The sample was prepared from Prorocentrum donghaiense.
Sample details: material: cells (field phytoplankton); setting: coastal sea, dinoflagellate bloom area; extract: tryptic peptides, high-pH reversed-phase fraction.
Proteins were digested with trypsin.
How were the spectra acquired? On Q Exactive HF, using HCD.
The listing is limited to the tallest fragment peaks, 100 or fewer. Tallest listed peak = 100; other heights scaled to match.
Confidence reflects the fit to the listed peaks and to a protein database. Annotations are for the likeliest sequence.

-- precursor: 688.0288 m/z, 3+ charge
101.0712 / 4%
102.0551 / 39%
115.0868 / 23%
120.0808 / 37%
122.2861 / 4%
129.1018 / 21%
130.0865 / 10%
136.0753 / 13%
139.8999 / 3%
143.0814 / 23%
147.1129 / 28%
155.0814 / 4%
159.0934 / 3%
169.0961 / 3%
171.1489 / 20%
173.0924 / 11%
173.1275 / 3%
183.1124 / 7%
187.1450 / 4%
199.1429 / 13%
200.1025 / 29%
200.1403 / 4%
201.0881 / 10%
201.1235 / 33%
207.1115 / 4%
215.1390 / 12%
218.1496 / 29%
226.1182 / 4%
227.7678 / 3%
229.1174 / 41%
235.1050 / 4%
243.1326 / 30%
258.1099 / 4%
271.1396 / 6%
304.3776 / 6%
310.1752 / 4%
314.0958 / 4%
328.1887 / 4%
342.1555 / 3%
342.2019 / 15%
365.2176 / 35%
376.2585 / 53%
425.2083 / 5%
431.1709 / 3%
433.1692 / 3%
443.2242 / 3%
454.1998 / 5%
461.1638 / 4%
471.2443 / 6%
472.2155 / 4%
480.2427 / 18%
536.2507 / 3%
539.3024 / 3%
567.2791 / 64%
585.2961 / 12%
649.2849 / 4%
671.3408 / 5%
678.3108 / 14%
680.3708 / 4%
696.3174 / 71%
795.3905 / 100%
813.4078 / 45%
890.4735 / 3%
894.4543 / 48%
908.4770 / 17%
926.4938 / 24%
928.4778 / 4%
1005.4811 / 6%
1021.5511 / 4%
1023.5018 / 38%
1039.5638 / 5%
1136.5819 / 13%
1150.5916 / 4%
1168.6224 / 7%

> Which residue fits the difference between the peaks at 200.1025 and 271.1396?
It works out to 71.0371, which fits alanine (A) (residue mass 71.0371).

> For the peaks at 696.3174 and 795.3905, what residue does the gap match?
Delta = 99.0731; match: valine (V) (residue mass 99.0684).

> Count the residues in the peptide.
Its length is 21 residues.

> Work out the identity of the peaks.
y7 795.3905; y6 696.3174; y5 567.2791; y8 894.4543; b10 813.4078; int(ID) 229.1174; immonium E 102.0551; y9 1023.5018; immonium F 120.0808; y3 365.2176; y2-NH3 201.1235; int(LE) 243.1326; b3 200.1025; y2 218.1496; y1 147.1129; b11 926.4938; a2 115.0868; b2 143.0814; y1-H2O 129.1018; int(VV-CO) 171.1489; y4 480.2427; b11-H2O 908.4770; int(IID) 342.2019; y6-H2O 678.3108; int(VV) 199.1429; y10 1136.5819; int(LE-CO) 215.1390; b8 585.2961; y1-NH3 130.0865; y3²⁺ 183.1124; b13 1168.6224; b4 271.1396; y9-H2O 1005.4811; int(DILE) 471.2443; b7-H2O 454.1998; y2-H2O 200.1403; b7 472.2155; b9-H2O 680.3708; int(EVV) 328.1887; int(EVV-H2O) 310.1752

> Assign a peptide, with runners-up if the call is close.
AAGAGGSIIDILEVVESDFAK 99%

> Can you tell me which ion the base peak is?
m/z 795.3905 is due to y7, that is, the last 7 residues (VESDFAK), charge 1+.